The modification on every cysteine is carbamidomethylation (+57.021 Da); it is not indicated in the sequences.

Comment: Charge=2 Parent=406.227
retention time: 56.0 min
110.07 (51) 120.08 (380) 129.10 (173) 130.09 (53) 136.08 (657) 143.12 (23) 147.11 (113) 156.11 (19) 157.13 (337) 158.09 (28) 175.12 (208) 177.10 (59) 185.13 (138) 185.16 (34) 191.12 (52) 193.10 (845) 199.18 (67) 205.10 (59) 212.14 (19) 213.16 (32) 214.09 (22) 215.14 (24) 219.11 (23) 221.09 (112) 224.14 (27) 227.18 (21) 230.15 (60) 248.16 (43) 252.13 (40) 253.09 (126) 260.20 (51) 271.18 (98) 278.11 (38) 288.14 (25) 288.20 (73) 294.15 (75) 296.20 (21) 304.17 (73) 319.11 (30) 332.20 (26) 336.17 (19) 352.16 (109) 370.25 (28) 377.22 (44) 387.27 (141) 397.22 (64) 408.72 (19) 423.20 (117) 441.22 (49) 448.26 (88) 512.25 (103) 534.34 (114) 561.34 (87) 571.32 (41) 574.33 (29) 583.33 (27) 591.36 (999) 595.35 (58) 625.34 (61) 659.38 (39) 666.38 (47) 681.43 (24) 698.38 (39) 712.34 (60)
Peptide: GYGFVIR
Confidence in the match: 0.98
Could also be: none in contention
Modified residues: none
Elemental formula: C39H58N10O9
Calculated mass: 810.4388 Da
Cleavages seen: 5 of 6
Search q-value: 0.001
Organism: Dehalobacter restrictus
Measured neutral mass: 810.439 Da
Stretches of unproven order: G1-Y2
Assignments:
mz,ion
120.08,immonium F
136.08,immonium Y
158.09,y1-NH3
175.12,y1
177.10,internal GF-CO
185.16,internal VI-CO
193.10,a2
205.10,internal GF
213.16,internal VI
221.09,b2
271.18,y2-NH3
278.11,b3
288.20,y2
304.17,internal GFV
370.25,y3-NH3
387.27,y3
397.22,precursor-H2O++
534.34,y4
574.33,y5-NH3
591.36,y5

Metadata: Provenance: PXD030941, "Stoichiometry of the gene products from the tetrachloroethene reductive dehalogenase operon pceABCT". The sample is from Dehalobacter restrictus. The proteins underwent trypsin digestion. Measured on Orbitrap Exploris 480 (HCD).